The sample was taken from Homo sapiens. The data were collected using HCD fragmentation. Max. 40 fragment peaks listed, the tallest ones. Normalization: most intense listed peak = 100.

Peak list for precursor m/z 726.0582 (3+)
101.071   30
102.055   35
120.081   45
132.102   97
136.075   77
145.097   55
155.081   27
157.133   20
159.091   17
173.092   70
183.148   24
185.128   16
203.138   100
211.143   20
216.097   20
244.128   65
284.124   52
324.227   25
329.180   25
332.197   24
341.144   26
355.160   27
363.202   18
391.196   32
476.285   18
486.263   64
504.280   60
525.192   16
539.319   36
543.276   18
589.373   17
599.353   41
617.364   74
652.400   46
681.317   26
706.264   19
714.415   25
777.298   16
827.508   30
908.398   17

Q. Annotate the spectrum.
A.
132.102  y1
203.138  y2
543.276  y6
908.398  y9
173.092  b2
244.128  b3
391.196  b4
504.280  b5
617.364  b6
714.415  b7
827.508  b8
185.128  y2-H2O
155.081  b2-H2O
599.353  b6-H2O
145.097  a2
363.202  a4
476.285  a5
589.373  a6
183.148  internal-LP-CO
211.143  internal-LP
216.097  internal-SQ
284.124  internal-PGE
324.227  internal-LLP
329.180  internal-LSQ
332.197  internal-AFL
341.144  internal-GPGE
355.160  internal-PGEA
539.319  internal-PILSQ
652.400  internal-PILSQI
101.071  Q immonium
102.055  E immonium
120.081  F immonium
136.075  Y immonium

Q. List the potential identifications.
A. TAAFLLPILSQIYSDGPGEAL (very strong, 99%)

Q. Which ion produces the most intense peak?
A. The peak at m/z 203.138 is the ion y2, which here means the last 2 residues (AL), charge 1+.

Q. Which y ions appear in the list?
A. y1, y2, y6 and y9.